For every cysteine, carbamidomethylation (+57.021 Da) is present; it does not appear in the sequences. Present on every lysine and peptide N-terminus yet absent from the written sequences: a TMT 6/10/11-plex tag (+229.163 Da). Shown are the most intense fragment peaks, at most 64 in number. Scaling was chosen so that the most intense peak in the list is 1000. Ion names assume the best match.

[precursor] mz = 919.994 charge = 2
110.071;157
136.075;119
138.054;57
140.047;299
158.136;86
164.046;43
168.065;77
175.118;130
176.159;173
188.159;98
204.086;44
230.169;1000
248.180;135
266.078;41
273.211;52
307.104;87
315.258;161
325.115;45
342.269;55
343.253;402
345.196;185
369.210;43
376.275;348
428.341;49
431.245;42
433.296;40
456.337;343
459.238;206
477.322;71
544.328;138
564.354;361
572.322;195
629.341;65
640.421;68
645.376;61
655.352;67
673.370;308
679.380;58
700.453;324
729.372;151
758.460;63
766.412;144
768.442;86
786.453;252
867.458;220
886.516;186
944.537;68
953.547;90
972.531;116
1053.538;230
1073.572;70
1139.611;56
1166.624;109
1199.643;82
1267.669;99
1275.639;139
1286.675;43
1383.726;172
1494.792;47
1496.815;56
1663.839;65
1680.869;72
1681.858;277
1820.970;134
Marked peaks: 230.17 cleaved tag, 564.35 y3, 376.28 y1, 673.37 b4, 786.45 b5, 1053.54 y7, 867.46 y6, 459.24 b2, 572.32 b3, 345.20 b1, 766.41 y5, 1275.64 b9, 544.33 a3, 972.53 b6, 1166.62 y8, 1267.67 y9, 768.44 b5-H2O, 477.32 y2, 1073.57 b7, 944.54 a6, 758.46 a5, 645.38 a4, 679.38 y4, 1494.79 y11, 431.25 a2
First choice: DNLTLWTSDSTK
Conf.: probable, 90%
Alternative assignments: none in contention
Theoretical neutral mass: 1837.9827 Da | Explained intensity: 50% | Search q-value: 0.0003 | Taxon: Nematostella vectensis

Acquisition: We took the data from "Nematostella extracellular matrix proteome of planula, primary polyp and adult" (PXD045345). Species: Nematostella vectensis. Sample conditions: material: decellularized mesoglea (extracellular matrix). The protease used was trypsin. These spectra were measured on Q Exactive.